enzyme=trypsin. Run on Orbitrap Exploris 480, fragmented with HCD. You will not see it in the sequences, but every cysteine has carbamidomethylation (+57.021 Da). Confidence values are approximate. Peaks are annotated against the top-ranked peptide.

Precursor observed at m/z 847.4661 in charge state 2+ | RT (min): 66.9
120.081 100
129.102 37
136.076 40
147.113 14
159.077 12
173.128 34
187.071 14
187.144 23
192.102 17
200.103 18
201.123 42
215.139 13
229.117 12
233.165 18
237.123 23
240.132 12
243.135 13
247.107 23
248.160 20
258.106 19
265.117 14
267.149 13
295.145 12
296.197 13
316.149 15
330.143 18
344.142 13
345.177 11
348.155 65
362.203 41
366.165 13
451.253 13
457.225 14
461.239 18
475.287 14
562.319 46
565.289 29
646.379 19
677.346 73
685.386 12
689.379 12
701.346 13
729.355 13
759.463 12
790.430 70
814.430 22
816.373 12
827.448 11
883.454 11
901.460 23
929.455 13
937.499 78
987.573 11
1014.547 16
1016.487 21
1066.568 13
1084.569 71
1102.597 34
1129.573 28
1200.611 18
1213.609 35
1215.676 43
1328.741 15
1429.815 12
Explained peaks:
- 136.076: Y immonium
- 237.123: a2
- 243.135: y2-18
- 247.107: b2-18
- 265.117: b2
- 344.142: internal IDD
- 348.155: b3-18
- 366.165: b3
- 457.225: internal IIDD
- 461.239: b4-18
- 646.379: y5
- 759.463: y6
- 987.573: y8
- 1084.569: y9-18
- 1102.597: y9
- 1215.676: y10
- 1429.815: y12
Suggested sequence: YTTIIDDILKEKEI (0.99)
Chemical formula: C77H128N16O26; Theoretical neutral mass: 1692.9186 Da; Precursor error: -0.5 ppm; Explained intensity: 28%; Bonds covered: 7 of 13; Precursor neutral mass: 1692.918 Da; Residues whose order the peaks leave open: Y1-T2, D7-I8, K10-I14